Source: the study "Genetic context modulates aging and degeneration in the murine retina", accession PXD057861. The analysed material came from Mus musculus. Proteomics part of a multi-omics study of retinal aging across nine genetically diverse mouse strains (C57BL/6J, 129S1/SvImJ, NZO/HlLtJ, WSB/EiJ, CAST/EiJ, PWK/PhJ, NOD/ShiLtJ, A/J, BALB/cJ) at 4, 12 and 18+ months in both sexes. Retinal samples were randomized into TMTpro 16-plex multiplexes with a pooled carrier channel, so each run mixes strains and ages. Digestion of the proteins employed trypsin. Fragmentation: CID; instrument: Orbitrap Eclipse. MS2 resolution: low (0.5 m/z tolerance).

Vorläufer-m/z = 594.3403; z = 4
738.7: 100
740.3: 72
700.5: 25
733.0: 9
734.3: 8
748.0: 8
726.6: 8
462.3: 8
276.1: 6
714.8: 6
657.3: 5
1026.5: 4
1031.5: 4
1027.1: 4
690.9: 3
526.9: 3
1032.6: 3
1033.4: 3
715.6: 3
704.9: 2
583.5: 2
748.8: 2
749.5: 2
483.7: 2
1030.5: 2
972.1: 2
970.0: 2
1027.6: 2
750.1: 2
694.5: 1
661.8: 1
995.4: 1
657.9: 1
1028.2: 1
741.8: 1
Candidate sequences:
- (+304.21)-AK(+304.21)DELNEK(+304.21)EETR (prob. 99%)
Modified residues: a TMTpro tag on the N-terminus, a TMTpro tag on K2 and a TMTpro tag on K8
Formula: C83[13C]21H175N21[15N]6O34
Calculated mass: 2373.3321 Da
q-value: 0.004
Protein: Retinaldehyde-binding protein 1 (Rlbp1, Q9Z275)
Residues: 48-59
Taxon: Mus musculus
Residues the ladder does not order: A1-D3, N6-E7, K8-E10, T11-R12
Explained peaks: b(10)+++ 700.5, y(9)++ 726.6, b(3)++ 462.3, y(2) 276.1, b(4)++ 526.9, b(7)++ 704.9, b(5)++ 583.5, y(5)++ 483.7